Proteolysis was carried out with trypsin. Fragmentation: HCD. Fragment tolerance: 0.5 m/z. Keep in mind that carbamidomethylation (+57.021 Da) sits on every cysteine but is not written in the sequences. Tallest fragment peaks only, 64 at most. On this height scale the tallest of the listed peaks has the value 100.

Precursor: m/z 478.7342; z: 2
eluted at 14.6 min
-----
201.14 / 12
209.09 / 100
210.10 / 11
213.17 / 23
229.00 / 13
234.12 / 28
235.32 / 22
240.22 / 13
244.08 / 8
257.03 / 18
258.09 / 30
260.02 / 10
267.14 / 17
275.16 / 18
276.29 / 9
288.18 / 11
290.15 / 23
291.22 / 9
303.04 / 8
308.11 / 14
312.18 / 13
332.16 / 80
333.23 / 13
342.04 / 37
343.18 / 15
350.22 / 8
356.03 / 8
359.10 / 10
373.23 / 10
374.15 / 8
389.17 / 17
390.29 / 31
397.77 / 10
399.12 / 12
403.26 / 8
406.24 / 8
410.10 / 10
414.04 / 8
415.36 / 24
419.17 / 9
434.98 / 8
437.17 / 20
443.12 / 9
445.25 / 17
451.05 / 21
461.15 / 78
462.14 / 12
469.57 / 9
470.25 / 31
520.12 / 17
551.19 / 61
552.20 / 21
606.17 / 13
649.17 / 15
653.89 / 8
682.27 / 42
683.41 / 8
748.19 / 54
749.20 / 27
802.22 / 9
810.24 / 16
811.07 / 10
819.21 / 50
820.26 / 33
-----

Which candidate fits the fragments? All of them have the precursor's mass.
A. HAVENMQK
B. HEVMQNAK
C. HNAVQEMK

A
Match counts for b and y ions: 15 for A, 5 for B and 4 for C.

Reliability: secure
Ions assigned:
209.09 b2
258.09 y2-NH3
275.16 y2
290.15 b3-H2O
308.11 b3
389.17 y3-NH3
406.24 y3
419.17 b4-H2O
437.17 b4
520.12 y4
551.19 b5
552.20 b5 iso1
649.17 y5
682.27 b6
683.41 b6 iso1
748.19 y6
749.20 y6 iso1
810.24 b7
811.07 b7 iso1
819.21 y7
820.26 y7 iso1